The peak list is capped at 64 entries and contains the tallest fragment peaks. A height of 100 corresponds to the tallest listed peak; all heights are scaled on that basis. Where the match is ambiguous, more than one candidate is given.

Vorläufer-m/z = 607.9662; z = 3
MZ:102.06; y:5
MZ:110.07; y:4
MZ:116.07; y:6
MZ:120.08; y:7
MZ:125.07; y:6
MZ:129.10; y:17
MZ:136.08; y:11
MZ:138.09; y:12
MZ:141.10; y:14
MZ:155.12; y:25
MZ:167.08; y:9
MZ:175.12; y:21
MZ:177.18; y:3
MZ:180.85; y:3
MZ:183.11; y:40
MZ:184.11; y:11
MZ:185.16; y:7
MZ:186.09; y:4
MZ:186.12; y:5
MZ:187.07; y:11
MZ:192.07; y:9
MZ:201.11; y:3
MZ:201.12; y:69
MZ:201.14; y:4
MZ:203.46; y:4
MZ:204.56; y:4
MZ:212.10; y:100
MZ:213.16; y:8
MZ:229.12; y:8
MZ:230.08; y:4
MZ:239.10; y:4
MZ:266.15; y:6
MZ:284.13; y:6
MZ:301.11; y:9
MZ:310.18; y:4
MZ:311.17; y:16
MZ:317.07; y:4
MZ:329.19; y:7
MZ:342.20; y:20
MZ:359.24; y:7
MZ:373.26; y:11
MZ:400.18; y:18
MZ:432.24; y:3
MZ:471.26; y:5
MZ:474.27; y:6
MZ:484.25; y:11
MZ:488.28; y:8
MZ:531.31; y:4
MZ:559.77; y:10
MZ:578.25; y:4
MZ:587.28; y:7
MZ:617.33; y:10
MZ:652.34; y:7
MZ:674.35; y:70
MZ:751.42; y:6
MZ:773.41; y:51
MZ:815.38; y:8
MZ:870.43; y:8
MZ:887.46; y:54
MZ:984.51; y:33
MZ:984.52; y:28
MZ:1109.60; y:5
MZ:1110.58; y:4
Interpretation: ISAETYAAVTDIEEPGR
ID confidence: high, 90%
Modified residues: none; Monoisotopic mass: 1820.8792 Da; Intensity explained: 20%; Backbone bonds with an ion: 5 of 16; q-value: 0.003; Taxon: Bacillus subtilis; Neutral mass: 1820.877 Da
Marked peaks: 175.12 (y1); 329.19 (y3); 587.28 (y5); 815.38 (y7); 201.12 (b2); 183.11 (b2-H2O); 484.25 (b5-H2O); 102.06 (immonium E); 136.08 (immonium Y)

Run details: Sample source (organism): Bacillus subtilis subsp. subtilis str. 168. Experimental condition: strain: 168. The proteins underwent trypsin digestion. Spectrometer: Q Exactive.